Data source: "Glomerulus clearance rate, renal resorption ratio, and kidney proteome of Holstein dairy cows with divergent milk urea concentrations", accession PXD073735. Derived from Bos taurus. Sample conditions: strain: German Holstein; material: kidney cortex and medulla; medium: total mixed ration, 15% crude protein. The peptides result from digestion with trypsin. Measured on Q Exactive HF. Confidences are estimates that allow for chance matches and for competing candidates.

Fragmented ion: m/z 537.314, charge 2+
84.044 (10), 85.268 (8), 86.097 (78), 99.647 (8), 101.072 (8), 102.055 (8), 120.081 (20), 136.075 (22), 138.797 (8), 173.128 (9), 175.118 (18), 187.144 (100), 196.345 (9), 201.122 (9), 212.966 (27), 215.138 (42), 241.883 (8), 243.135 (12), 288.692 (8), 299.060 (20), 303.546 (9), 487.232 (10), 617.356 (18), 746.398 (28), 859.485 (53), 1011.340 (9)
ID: TILEELVTR (firm)
Modifications: none
Theoretical neutral mass: 1072.6128 Da
Explained intensity: 67%
Bonds covered: 4 of 8
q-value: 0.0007
Measured neutral mass: 1072.613 Da
Peaks accounted for: 187.144 is a2, 86.097 is imm L/I, 859.485 is y7, 215.138 is b2, 746.398 is y6, 617.356 is y5, 175.118 is y1, 84.044 is imm E-18, 201.122 is VT internal, 173.128 is VT-28 internal, 102.055 is imm E